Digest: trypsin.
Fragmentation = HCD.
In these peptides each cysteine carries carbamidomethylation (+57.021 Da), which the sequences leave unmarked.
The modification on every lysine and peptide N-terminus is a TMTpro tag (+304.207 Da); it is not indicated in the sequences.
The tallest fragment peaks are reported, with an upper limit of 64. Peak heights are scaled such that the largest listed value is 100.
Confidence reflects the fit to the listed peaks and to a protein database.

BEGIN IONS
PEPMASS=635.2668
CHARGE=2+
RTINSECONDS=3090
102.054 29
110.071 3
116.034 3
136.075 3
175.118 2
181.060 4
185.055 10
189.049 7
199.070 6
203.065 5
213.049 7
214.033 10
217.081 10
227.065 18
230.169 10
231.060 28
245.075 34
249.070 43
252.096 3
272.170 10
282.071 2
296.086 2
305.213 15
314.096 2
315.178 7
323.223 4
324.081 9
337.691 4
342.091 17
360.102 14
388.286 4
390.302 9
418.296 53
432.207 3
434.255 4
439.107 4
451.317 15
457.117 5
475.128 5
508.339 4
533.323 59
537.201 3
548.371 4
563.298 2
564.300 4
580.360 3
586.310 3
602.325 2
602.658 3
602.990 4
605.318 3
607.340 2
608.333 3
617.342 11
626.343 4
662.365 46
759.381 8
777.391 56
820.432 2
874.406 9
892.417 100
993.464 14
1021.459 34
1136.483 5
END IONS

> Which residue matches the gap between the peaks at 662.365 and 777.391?
The two peaks differ by 115.026; this matches aspartate (D), residue mass 115.027.

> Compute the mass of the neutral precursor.
1268.519 Da, obtained as 2 × (m/z − 1.00728).

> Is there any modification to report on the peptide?
Negative.

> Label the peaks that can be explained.
249.07 is y2, 418.30 is b1, 533.32 is b2, 662.37 is b3, 777.39 is b4, 892.42 is b5, 1021.46 is b6, 1136.48 is b7, 116.03 is y1-H2O, 231.06 is y2-H2O, 360.10 is y3-H2O, 475.13 is y4-H2O, 759.38 is b4-H2O, 874.41 is b5-H2O, 390.30 is a1, 993.46 is a6, 217.08 is int DE-CO, 227.07 is int DE-H2O, 245.08 is int DE, 102.05 is imm E, 305.21 is tag ion

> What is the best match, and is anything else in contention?
LDEDDEDD (confident)

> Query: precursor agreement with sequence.
Theoretical m/z = 635.2681, thus error = -2.1 ppm.

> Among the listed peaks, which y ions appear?
y2.